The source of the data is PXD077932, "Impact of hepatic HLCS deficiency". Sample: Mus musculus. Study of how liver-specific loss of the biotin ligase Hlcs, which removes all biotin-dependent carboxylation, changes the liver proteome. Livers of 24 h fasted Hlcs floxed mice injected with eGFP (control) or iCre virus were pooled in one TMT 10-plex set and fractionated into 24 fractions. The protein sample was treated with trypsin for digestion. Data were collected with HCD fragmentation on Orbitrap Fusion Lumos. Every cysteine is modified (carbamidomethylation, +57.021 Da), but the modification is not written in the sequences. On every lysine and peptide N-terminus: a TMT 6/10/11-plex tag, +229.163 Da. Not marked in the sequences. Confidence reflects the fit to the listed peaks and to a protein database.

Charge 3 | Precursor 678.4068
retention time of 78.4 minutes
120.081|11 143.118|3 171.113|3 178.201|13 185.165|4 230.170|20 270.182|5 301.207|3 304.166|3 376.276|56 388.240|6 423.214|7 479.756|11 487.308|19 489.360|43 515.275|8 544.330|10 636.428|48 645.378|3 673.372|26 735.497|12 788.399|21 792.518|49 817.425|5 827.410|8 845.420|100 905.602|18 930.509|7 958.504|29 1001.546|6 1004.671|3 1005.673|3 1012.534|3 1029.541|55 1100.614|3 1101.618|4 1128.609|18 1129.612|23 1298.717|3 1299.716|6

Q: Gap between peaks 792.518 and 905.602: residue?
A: The difference is 113.084, which corresponds to leucine or isoleucine (L/I), residue mass 113.084.

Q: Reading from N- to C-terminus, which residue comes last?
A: That is lysine (K).

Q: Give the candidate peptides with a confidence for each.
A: ASVGEN(deam)GLAVIGVFLK
Conf.: firm
Other contenders: -

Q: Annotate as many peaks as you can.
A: 120.081 (imm F); 143.118 (GL-CO internal); 171.113 (GL internal); 230.170 (whole tag); 270.182 (VIG internal); 301.207 (b1); 304.166 (GVF internal); 376.276 (y1); 388.240 (b2); 487.308 (b3); 489.360 (y2); 544.330 (b4); 636.428 (y3); 645.378 (a5); 673.372 (b5); 735.497 (y4); 788.399 (b6); 792.518 (y5); 817.425 (a7); 827.410 (b7-H2O); 845.420 (b7); 905.602 (y6); 930.509 (a8); 958.504 (b8); 1001.546 (a9); 1004.671 (y7); 1005.673 (y7+i); 1029.541 (b9); 1100.614 (a10); 1101.618 (a10+i); 1128.609 (b10); 1129.612 (b10+i); 1298.717 (b12)